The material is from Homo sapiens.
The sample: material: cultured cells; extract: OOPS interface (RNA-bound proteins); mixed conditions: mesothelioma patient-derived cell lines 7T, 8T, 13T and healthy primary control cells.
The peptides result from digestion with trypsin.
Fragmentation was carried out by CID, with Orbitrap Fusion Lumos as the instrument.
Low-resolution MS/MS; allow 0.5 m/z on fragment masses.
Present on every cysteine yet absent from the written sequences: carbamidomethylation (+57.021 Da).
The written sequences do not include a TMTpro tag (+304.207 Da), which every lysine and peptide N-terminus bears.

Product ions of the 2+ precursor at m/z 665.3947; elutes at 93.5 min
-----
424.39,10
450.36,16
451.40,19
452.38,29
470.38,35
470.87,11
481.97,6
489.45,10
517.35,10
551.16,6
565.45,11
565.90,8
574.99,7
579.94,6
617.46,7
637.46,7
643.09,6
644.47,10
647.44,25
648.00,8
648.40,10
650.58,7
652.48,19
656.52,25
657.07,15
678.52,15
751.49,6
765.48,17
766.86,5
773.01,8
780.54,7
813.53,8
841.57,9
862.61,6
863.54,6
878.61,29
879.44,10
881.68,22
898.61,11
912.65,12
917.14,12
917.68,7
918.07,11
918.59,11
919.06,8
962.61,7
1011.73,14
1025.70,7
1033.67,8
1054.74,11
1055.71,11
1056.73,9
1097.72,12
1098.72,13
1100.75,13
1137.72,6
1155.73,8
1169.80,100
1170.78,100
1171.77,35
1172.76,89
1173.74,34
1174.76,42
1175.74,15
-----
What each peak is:
  489.45 y5
  652.48 y6
  765.48 y7
  878.61 y8
  452.38 b1
  565.45 b2
  678.52 b3
  841.57 b4
  898.61 b5
  1011.73 b6
  1098.72 b7
  1155.73 b8
  1137.72 b8-H2O
  424.39 a1
  650.58 a3
  813.53 a4
  656.52 p-H2O++
  879.44 y8 iso1
Proposed sequence: FLLYGLSGR
Probability correct: 99%
Modifications: only the fixed ones
Formula: C57[13C]7H101N13[15N]2O15
Theoretical neutral mass: 1328.7777 Da
Precursor error: -2.2 ppm
Share of listed intensity explained: 23%
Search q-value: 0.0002
Taxon: Homo sapiens
Observed mass: 1328.775 Da
Residues the ladder does not order: none